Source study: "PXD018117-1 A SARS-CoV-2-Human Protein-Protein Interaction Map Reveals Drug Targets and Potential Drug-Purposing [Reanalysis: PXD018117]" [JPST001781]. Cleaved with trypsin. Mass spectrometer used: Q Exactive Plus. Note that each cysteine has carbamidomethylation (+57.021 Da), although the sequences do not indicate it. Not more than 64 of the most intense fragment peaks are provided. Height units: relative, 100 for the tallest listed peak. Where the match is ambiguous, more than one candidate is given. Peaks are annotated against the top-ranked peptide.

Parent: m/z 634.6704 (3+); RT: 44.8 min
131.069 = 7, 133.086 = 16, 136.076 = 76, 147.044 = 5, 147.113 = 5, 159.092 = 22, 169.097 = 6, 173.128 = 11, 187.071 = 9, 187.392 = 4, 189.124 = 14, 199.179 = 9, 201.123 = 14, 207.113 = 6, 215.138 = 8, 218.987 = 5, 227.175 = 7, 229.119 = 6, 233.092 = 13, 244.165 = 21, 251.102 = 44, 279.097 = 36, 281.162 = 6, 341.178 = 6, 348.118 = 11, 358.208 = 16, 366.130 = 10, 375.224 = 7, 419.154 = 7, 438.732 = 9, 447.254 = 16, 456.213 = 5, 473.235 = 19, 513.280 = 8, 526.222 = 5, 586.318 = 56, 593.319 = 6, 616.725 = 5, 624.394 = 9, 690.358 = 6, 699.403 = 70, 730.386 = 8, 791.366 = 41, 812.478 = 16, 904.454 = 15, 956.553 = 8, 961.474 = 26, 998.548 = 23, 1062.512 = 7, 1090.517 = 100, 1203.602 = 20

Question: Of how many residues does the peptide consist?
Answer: 16 amino acid residues.

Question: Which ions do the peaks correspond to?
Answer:
147.113 → y1 +K
244.165 → y2 +P
358.208 → y3 +N
473.235 → y4 +D
586.318 → y5 +I
699.403 → y6 +L
998.548 → y9 +GEI
279.097 → b2 +DY
791.366 → b6
904.454 → b7 +I
961.474 → b8 +G
1090.517 → b9 +E
1203.602 → b10 +I
341.178 → y3-NH3
456.213 → y4-NH3
251.102 → a2
187.071 → internal GE
199.179 → internal IL-CO
201.123 → internal DI-CO
227.175 → internal IL
229.119 → internal DI
513.280 → internal LRQD
136.076 → imm Y

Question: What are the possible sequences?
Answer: DYLRQDIGEILIDNPK
Probability correct: 0.99
Runners-up: none found

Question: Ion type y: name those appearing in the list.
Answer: y1, y2, y3, y4, y5, y6 and y9.

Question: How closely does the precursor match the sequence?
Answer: The calculated value is m/z 634.6704, and the resulting error is 0.0 ppm.

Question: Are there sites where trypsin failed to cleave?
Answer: The count is 1, after R4.